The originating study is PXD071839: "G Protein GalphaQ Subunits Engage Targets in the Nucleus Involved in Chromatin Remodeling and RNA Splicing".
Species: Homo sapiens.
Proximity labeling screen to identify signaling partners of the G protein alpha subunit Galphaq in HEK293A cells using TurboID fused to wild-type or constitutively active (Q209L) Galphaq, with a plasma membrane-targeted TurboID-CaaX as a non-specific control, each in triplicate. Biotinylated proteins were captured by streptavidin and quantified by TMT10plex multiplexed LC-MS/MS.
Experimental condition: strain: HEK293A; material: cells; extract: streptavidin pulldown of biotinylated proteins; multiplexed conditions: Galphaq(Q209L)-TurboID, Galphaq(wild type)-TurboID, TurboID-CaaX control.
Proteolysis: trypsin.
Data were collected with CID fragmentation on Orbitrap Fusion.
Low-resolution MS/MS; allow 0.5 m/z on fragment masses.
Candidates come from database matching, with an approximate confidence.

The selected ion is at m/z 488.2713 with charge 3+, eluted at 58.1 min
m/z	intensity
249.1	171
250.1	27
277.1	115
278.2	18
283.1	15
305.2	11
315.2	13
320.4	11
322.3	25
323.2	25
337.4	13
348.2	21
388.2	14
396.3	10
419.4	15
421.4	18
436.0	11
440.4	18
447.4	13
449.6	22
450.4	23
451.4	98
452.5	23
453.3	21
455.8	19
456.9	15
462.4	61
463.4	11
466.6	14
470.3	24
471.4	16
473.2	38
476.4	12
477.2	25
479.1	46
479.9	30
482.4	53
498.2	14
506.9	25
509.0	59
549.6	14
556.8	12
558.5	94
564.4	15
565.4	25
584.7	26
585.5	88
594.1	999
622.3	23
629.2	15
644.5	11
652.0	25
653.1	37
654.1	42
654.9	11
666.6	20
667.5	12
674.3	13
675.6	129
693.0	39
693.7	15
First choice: LYAVHQEGNK[+304.2071]
Posterior probability: 99%
Modified residues: a TMTpro tag on K10; Matched intensity: 62%; Bond coverage: 7 of 9; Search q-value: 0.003; Organism: Homo sapiens; Order not shown by the fragments: H5-E7
Assignments:
- a2, 249.1
- b2, 277.1
- b3, 348.2
- y1, 451.4
- y1 M+1, 452.5
- b9++, 506.9
- y6++, 509.0
- y7++, 558.5
- y2, 565.4
- y8++, 594.1
- y3, 622.3
- y9++, 675.6